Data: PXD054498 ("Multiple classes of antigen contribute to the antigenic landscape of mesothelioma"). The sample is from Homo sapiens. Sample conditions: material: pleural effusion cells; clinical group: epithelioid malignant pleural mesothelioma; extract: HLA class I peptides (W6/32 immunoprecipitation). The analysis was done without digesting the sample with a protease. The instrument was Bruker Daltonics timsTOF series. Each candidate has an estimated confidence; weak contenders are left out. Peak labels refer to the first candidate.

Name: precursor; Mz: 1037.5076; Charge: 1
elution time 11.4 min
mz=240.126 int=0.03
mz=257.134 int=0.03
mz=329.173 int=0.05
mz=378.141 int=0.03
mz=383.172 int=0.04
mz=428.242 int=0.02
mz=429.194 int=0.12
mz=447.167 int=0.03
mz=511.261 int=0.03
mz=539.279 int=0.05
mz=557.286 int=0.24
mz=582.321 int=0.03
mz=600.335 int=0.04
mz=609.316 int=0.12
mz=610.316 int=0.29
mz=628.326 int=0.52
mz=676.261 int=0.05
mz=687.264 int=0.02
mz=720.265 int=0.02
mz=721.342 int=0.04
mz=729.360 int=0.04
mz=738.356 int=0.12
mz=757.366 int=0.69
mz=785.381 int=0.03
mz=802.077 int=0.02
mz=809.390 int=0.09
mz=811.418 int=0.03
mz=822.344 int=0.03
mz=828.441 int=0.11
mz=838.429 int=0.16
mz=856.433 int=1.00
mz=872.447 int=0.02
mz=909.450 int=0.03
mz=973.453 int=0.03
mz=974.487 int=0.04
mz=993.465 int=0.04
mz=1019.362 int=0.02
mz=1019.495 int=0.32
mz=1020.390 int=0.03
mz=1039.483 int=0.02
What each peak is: int(AEK) = 329.173; int(VAEK) = 428.242; b4 = 429.194; b5-H2O = 539.279; b5 = 557.286; a6 = 600.335; y5 = 609.316; b6-H2O = 610.316; b6 = 628.326; y6-NH3 = 721.342; a7 = 729.360; y6 = 738.356; b7 = 757.366; y7 = 809.390; a8 = 828.441; b8-H2O = 838.429; b8 = 856.433; p-H2O = 1019.495
Potential peptides: {"EVAEKAEVY": "firm"}
Modified residues: none
Theoretical neutral mass: 1036.5077 Da
Share of listed intensity explained: 86%
Cleavages seen: 7 of 8
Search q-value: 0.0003
From protein: Serine/threonine-protein kinase RIO2 (RIOK2, Q9BVS4)
Protein's organism: Homo sapiens
Residues the ladder does not order: E1-V2